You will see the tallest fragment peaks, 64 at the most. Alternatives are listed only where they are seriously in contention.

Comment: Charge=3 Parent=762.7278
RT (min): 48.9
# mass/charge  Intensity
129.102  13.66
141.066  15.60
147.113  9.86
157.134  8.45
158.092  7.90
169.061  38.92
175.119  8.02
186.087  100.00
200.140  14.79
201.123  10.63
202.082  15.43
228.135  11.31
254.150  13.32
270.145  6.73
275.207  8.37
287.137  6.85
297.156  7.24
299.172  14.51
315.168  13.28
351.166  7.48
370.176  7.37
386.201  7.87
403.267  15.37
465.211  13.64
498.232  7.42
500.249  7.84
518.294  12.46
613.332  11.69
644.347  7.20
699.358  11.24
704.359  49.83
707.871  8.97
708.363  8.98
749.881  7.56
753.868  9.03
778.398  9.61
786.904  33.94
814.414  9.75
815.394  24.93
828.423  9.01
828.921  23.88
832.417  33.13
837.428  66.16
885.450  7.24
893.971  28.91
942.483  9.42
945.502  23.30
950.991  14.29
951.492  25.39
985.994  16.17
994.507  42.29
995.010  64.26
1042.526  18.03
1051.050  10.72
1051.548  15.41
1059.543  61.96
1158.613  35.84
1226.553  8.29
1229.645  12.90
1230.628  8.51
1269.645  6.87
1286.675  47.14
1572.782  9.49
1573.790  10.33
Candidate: ANISNLTGTQGAVNIQGEDQKK (99%)
Elemental formula: C94H160N30O36
Theoretical neutral mass: 2285.1612 Da
Cleavages seen: 18 of 21
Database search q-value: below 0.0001
Order not shown by the fragments: A1-N2, G8-T9, G17-E18
Identified fragments:
| m/z | ion |
|---|---|
| 147.113 | y1 |
| 275.207 | y2 |
| 403.267 | y3 |
| 518.294 | y4 |
| 704.359 | y6 |
| 832.417 | y7 |
| 945.502 | y8 |
| 1059.543 | y9 |
| 1158.613 | y10 |
| 1229.645 | y11 |
| 1286.675 | y12 |
| 707.871 | y13++ |
| 786.904 | y15++ |
| 837.428 | y16++ |
| 893.971 | y17++ |
| 950.991 | y18++ |
| 994.507 | y19++ |
| 1051.050 | y20++ |
| 186.087 | b2 |
| 299.172 | b3 |
| 386.201 | b4 |
| 500.249 | b5 |
| 613.332 | b6 |
| 129.102 | y1-H2O |
| 315.168 | y5-H2O++ |
| 814.414 | y7-H2O |
| 815.394 | y7-NH3 |
| 1042.526 | y9-NH3 |
| 1269.645 | y12-NH3 |
| 699.358 | y13-NH3++ |
| 749.881 | y14-NH3++ |
| 778.398 | y15-NH3++ |
| 828.423 | y16-H2O++ |
| 828.921 | y16-NH3++ |
| 885.450 | y17-NH3++ |
| 942.483 | y18-NH3++ |
| 985.994 | y19-NH3++ |
| 169.061 | b2-NH3 |
| 158.092 | a2 |
| 200.140 | NI-CO internal |
| 201.123 | IS internal |
| 202.082 | SN internal |
| 228.135 | NI internal |
| 287.137 | GTQ internal |
| 951.492 | y18++ iso1 |
| 995.010 | y19++ iso1 |
| 1051.548 | y20++ iso1 |

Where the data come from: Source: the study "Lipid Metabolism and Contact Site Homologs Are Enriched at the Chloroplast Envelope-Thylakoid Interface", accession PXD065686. The specimen is from Lathyrus oleraceus. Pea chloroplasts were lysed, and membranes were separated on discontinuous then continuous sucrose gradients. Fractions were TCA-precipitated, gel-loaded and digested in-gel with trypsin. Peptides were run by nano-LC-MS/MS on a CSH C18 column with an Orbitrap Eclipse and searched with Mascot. Cleavage enzyme: trypsin. The instrument was Orbitrap Eclipse.